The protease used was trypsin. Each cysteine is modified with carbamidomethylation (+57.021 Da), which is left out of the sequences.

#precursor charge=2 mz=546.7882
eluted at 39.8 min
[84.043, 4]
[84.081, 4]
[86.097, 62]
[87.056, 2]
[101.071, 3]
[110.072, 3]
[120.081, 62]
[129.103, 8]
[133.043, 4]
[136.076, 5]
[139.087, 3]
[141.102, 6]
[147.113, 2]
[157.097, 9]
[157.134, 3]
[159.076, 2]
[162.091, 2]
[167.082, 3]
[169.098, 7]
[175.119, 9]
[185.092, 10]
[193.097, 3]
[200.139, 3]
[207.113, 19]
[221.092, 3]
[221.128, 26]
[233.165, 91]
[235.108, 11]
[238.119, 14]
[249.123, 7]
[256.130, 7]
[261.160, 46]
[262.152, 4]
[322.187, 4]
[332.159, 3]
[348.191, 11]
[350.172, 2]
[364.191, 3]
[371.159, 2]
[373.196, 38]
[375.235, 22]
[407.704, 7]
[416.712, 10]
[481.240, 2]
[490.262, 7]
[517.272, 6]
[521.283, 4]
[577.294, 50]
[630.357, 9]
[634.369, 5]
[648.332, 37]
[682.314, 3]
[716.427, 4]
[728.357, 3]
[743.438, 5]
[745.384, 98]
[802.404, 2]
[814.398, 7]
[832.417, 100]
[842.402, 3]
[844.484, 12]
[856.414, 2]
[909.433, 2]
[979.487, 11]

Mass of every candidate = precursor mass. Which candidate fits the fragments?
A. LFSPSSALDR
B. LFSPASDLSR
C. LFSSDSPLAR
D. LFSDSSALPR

Option B.

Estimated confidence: 99%
Ions assigned:
m/z 175.119: y_1
m/z 262.152: y_2
m/z 375.235: y_3
m/z 490.262: y_4
m/z 577.294: y_5
m/z 648.332: y_6
m/z 745.384: y_7
m/z 373.196: y_7++
m/z 832.417: y_8
m/z 416.712: y_8++
m/z 979.487: y_9
m/z 261.160: b_2
m/z 348.191: b_3
m/z 728.357: y_7-NH3
m/z 364.191: y_7-H2O++
m/z 407.704: y_8-H2O++
m/z 481.240: y_9-H2O++
m/z 233.165: a_2
m/z 141.102: PA-CO internal
m/z 157.097: SP-CO internal
m/z 159.076: AS internal
m/z 167.082: SP-H2O internal
m/z 169.098: PA internal
m/z 185.092: SP internal
m/z 207.113: FS-CO internal
m/z 235.108: FS internal
m/z 238.119: SPA-H2O internal
m/z 256.130: SPA internal
m/z 332.159: FSP internal
m/z 371.159: PASD internal
m/z 86.097: L/I immonium
m/z 120.081: F immonium